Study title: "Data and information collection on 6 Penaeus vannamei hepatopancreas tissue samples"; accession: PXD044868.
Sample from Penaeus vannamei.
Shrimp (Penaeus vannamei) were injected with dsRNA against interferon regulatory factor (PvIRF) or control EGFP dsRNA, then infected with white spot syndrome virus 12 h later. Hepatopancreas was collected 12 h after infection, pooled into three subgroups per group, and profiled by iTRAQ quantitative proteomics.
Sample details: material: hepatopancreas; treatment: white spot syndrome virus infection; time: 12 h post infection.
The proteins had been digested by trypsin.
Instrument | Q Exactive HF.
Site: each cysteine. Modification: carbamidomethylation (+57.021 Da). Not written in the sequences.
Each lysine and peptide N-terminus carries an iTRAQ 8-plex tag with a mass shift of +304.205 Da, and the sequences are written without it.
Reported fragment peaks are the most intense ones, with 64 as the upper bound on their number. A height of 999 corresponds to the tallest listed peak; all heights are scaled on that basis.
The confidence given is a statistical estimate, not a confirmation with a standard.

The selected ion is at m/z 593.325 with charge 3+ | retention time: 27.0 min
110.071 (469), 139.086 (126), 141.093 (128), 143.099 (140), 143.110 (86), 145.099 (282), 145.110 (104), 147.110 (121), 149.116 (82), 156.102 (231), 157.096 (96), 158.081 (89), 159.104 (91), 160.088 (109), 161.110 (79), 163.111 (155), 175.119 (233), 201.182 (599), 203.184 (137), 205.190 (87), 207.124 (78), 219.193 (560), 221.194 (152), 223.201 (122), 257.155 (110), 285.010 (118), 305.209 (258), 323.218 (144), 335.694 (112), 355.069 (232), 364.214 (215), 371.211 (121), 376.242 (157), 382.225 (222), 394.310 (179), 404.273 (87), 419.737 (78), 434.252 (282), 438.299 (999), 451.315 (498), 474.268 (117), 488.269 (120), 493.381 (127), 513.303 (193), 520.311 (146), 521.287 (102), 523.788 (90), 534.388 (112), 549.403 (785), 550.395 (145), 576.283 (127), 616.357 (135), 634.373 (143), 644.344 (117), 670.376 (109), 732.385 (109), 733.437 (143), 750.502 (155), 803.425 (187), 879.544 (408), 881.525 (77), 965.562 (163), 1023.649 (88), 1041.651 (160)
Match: HLDAPHAVLESER, 0.90
Mods: only the fixed ones
Formula: C70[13C]7H124N23[15N]O24
Share of listed intensity explained: 13%
Cleavages seen: 6 of 12
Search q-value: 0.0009
Source protein: Peptidase M60 domain-containing protein (C7M84_018883, A0A3R7PEJ5)
Protein positions: 332-344
Species: Penaeus vannamei
Stretches of unproven order: H1-D3, V8-E12
Matched peaks: 110.07 = immonium H, 175.12 = y1, 335.69 = b3 2+, 371.21 = b4 2+, 419.74 = b5 2+, 488.27 = b6 2+, 523.79 = b7 2+, 670.38 = b3, 732.39 = y6, 803.43 = y7